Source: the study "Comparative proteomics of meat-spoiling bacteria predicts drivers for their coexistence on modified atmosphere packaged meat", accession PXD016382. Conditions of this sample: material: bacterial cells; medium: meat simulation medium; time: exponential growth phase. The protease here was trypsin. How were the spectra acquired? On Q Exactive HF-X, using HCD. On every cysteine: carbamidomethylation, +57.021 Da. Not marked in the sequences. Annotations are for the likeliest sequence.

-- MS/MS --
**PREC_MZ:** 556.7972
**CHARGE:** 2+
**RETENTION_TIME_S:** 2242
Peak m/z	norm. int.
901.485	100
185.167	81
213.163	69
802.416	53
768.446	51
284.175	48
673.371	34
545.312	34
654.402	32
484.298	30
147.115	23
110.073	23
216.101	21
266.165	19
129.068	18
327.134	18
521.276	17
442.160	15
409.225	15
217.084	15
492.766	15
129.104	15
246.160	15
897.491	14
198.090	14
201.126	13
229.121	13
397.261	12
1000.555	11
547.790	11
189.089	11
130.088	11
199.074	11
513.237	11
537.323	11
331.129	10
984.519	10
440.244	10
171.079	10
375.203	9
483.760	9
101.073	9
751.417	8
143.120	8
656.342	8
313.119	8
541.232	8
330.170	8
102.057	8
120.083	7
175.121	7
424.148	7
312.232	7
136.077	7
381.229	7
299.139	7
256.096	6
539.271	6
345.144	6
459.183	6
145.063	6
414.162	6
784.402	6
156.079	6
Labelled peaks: 101.073 (a2), 102.057 (imm(E)), 110.073 (imm(H)), 129.068 (b2), 129.104 (y1-H2O), 130.088 (y1-NH3), 147.115 (y1), 198.090 (b3-H2O), 216.101 (b3), 266.165 (y2-H2O), 284.175 (y2), 313.119 (internal-SEN-H2O), 327.134 (b4-H2O), 331.129 (internal-SEN), 345.144 (b4), 397.261 (y3), 409.225 (internal-ASLH), 440.244 (y8-H2O^2), 442.160 (b5-NH3), 483.760 (y9-H2O^2), 484.298 (y4), 492.766 (y9^2), 521.276 (y10^2), 537.323 (y5-H2O), 541.232 (b6-NH3), 547.790 (prec-H2O^2), 654.402 (y6), 751.417 (y7-NH3), 768.446 (y7), 897.491 (y8), 984.519 (y9)
Peptide call: AGSENVASLHK
Estimated confidence: 99%
Chemical formula: C46H77N15O17
Calculated mass: 1111.5622 Da
Mass error: +15.9 ppm
Share of listed intensity explained: 46%
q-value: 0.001
From protein: Small ribosomal subunit protein bS20 (rpsT, A0AAW9KB05)
Protein's organism: Carnobacterium maltaromaticum
Neutral mass: 1111.580 Da
Termini: one end was not made by the enzyme